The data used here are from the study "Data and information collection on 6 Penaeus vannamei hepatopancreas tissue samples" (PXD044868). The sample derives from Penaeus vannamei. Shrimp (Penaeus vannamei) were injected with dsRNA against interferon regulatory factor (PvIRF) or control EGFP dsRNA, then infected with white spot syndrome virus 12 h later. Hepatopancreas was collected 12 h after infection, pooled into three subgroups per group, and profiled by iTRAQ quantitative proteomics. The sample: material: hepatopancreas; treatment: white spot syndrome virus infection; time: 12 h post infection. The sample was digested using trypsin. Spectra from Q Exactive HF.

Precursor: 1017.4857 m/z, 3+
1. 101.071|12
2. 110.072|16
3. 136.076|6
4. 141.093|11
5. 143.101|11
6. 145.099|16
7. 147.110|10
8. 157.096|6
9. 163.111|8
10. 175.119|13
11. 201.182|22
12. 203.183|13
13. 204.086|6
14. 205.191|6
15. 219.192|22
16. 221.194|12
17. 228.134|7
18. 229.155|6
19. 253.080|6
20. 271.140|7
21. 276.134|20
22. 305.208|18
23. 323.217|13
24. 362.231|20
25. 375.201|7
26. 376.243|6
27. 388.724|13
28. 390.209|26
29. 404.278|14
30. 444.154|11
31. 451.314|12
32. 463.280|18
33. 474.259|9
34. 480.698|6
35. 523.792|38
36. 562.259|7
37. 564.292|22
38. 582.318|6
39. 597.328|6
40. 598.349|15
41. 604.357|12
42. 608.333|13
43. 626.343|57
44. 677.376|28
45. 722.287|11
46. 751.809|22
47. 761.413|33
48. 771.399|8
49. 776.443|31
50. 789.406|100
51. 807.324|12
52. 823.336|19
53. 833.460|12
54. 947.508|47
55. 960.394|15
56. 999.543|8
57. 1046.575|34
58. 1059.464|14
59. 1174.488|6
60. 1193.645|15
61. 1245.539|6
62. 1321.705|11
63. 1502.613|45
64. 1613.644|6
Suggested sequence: [iTRAQ8plex]-GSDLVGNVFQVQPC[Carbamidomethyl]ADVHTC[Carbamidomethyl]GDSQR (0.99)
PTMs: an iTRAQ 8-plex tag on the N-terminus, carbamidomethylation on C14 and carbamidomethylation on C20 | Chemical formula: C119[13C]7H200N39[15N]O44S2 | Calculated mass: 3049.4289 Da | Order taken from the database: S2-D3, V11-Q12, P13-A15, G21-D22, S23-Q24
Peak labels: 175.12 y1+, 390.21 y3+, 562.26 y5+, 722.29 y6+, 823.34 y7+, 960.39 y8+, 480.70 y8++, 1059.46 y9+, 1174.49 y10+, 1502.61 y13+, 751.81 y13++, 362.23 b1+, 564.29 b3+, 677.38 b4+, 776.44 b5+, 833.46 b6+, 947.51 b7+, 1046.58 b8+, 1193.65 b9+, 1321.71 b10+, 1613.64 y14-NH3+, 807.32 y14-NH3++, 157.10 int. VG, 228.13 int. QV, 271.14 int. VGN, 276.13 int. FQ, 375.20 int. VFQ, 444.15 int. PC[Carbamidomethyl]AD, 101.07 immonium Q, 110.07 immonium H